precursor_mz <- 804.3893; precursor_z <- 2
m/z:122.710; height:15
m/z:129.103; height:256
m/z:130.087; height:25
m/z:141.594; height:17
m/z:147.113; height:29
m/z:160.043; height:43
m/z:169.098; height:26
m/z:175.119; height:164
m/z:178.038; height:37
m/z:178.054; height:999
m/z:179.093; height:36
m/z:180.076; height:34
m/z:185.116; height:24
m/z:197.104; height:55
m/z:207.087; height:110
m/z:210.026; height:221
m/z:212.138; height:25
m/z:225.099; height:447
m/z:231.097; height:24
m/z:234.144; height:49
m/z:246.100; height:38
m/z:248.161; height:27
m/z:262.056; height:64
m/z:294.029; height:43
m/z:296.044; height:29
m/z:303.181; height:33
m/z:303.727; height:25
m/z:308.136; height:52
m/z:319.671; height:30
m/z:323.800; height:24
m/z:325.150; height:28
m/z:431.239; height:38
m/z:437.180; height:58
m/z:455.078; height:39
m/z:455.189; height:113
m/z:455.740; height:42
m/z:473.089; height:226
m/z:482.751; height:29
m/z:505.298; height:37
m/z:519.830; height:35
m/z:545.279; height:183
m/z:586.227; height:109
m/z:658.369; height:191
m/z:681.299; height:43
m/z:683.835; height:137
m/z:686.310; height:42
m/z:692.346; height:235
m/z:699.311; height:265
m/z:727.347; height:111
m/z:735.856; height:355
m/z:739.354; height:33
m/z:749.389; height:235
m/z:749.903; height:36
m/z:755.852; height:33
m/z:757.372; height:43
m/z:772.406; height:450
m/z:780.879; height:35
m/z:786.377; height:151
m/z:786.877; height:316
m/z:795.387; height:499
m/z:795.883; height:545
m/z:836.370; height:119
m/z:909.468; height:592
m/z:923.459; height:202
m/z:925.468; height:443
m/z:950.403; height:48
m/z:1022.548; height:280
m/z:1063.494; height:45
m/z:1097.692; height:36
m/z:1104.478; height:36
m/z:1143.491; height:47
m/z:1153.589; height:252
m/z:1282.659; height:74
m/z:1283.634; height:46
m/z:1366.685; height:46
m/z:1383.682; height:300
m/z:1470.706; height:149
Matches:
- HSTEMLHNLNQQR (0.99)
Chemical formula: C65H106N24O22S | Theoretical neutral mass: 1606.7634 Da | Share of listed intensity explained: 58% | Bonds covered: 11 of 12 | Species: Homo sapiens
Assigned peaks: 909.468 is y7, 795.883 is p-NH3(2+), 795.387 is p-H2O(2+), 772.406 is y6, 225.099 is b2, 735.856 is y12(2+), 1383.682 is y11, 1022.548 is y8, 699.311 is b6, 1153.589 is y9, 692.346 is y11(2+), 658.369 is y5, 545.279 is y4, 175.119 is y1, 1470.706 is y12, 683.835 is y11-NH3(2+), 836.370 is b7, 455.189 is b4, 727.347 is y12-NH3(2+), 207.087 is b2-H2O, 586.227 is b5, 437.180 is b4-H2O, 197.104 is a2, 308.136 is b3-H2O, 950.403 is b8, 1063.494 is b9, 681.299 is b6-H2O, 431.239 is y3, 303.181 is y2, 231.097 is int TE

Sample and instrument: The sample was sourced from Homo sapiens. Recorded for this sample: treatment: SP1 motif DNA; method: label-free; reduction/alkylation: DTT and iodoacetamide. The protein sample was treated with trypsin for digestion. MS2 fragmentation method: HCD.